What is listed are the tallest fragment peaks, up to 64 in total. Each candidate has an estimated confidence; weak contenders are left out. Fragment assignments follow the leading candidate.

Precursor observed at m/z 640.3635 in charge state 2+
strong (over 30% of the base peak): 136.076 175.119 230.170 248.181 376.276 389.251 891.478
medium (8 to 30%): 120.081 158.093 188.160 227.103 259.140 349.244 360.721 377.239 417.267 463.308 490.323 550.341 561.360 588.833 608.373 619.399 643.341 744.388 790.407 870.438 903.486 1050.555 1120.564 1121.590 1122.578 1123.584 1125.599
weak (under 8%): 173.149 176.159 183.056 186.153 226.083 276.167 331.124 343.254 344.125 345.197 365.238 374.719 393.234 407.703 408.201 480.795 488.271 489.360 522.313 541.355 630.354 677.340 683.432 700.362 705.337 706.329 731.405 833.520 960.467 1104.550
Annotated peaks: 175.119 y1 +R, 276.167 y2 +T, 389.251 y3 +I, 790.407 y8, 903.486 y9 +L, 377.239 b1 +(+229.16)-F, 490.323 b2 +L, 561.360 b3 +A, 891.478 b7, 158.093 y1-NH3, 259.140 y2-NH3, 349.244 a1, 331.124 internal-TGGD, 120.081 immonium F, 230.170 intact tag
Rank 1: (+229.16)-FLATGGDITR (0.99)
Molecular formula: C54[13C]4H95N14[15N]O17 | Monoisotopic mass: 1278.7135 Da | Error: -0.8 ppm | Share of listed intensity explained: 42% | Bonds covered: 6 of 9 | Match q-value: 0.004 | From protein: Serine/threonine-protein kinase OSR1 (OXSR1, O95747) | Precursor neutral mass: 1278.712 Da | Peptide ends: one end was not made by the enzyme | Stretches of unproven order: T4-D7

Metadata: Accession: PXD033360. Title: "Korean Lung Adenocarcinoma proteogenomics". This sample is of Homo sapiens origin. Conditions of this sample: material: lung tissue; clinical group: never-smoker lung adenocarcinoma without EGFR or ALK alteration; extract: tryptic peptides, high-pH reversed-phase fraction, global proteome; fraction: 10. The enzyme used for digestion was trypsin. Run on Q Exactive, fragmented with HCD.